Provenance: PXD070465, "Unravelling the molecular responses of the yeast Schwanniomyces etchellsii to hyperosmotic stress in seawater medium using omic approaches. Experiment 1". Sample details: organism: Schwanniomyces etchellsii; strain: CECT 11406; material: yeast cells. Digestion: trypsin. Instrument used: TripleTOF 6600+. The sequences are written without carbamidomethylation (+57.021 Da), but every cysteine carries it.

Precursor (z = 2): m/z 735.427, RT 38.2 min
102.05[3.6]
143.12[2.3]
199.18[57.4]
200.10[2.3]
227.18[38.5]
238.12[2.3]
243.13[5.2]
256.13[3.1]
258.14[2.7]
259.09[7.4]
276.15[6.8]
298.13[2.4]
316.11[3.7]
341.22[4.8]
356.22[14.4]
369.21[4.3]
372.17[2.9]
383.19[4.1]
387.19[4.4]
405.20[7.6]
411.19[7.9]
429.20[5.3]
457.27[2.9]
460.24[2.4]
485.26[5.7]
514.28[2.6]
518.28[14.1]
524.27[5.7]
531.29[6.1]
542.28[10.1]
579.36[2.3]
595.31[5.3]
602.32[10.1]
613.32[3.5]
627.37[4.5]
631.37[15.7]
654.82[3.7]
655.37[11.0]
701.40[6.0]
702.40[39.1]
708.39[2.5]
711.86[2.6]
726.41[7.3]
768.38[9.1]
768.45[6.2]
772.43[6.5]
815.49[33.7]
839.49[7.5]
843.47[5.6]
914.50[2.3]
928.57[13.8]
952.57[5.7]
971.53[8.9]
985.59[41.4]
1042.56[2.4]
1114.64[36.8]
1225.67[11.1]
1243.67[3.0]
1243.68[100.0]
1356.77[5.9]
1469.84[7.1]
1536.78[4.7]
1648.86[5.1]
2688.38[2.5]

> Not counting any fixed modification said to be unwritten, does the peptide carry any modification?
None to report.

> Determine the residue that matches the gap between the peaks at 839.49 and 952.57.
Gap of 113.08 observed, consistent with residue mass 113.08 for leucine or isoleucine (L/I).

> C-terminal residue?
Lysine, written K.

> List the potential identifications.
#1 LIEEGLLALLEEK (99%)

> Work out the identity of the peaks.
mz,ion
1243.68,y11
199.18,a2
985.59,y9
702.40,y6
227.18,b2
1114.64,y10
815.49,y7
631.37,y5
356.22,b3
518.28,y4
928.57,y8
1225.67,y11-H2O
655.37,b6
542.28,b5
405.20,y3
839.49,b8
259.09,int. EE
1469.84,precursor
276.15,y2
768.45,b7
1356.77,y12
485.26,b4
952.57,b9
524.27,b5-H2O
429.20,int. IEEG
243.13,int. IE
627.37,a6
387.19,y3-H2O
316.11,int. EEG
102.05,imm. E
457.27,a4
258.14,y2-H2O
514.28,a5

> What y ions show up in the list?
y2, y3, y4, y5, y6, y7, y8, y9, y10, y11 and y12.